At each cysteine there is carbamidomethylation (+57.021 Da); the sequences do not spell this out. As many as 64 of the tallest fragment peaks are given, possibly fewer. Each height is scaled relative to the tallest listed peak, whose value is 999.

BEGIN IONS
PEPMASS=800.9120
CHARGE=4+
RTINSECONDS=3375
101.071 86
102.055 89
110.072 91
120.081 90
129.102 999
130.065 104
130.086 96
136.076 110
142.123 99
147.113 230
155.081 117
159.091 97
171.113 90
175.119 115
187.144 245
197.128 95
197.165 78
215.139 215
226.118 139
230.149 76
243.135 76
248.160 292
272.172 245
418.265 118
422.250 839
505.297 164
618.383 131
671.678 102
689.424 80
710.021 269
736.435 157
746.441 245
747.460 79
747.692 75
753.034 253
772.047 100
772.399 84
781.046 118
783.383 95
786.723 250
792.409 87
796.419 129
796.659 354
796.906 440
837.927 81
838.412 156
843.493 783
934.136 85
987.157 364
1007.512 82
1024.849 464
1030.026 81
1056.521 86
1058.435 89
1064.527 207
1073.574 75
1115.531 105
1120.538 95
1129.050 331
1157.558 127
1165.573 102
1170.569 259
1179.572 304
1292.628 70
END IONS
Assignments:
* 102.055 = Imm-E
* 129.102 = y1-H2O
* 130.086 = y1-NH3
* 136.076 = Imm-Y
* 147.113 = y1
* 155.081 = int. PG
* 171.113 = int. GL
* 187.144 = int. LT-CO
* 197.128 = int. LT-H2O
* 215.139 = int. LT
* 226.118 = int. PGA
* 230.149 = y2-H2O
* 248.160 = y2
* 418.265 = y4
* 422.250 = y9^2
* 505.297 = y5
* 618.383 = y6
* 671.678 = b17^3
* 689.424 = y7
* 710.021 = b18^3
* 746.441 = y8
* 753.034 = b19^3
* 786.723 = b20^3
* 796.659 = parent-NH3^4
* 796.906 = parent-NH3^4 iso1
* 843.493 = y9
* 987.157 = y27^3
* 1024.849 = y28^3
* 1030.026 = y19^2
* 1064.527 = b18^2
* 1073.574 = y11
* 1120.538 = b19-NH3^2
* 1129.050 = b19^2
* 1170.569 = b20-H2O^2
* 1179.572 = b20^2
Sequences that fit:
1. KLCERPLASSPPRLYEDDETPGALSGLTK (confidence 99%)
Modifications: only the fixed ones | Calculated monoisotopic mass: 3199.6183 Da | Matched intensity: 75% | Bond coverage: 14 of 28 | Taxon: Homo sapiens | Measured neutral mass: 3199.619 Da

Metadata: This sample is of Homo sapiens origin. Sample details: material: ejaculated spermatozoa. Peptides were generated by digestion with trypsin. Fragmentation was done with HCD.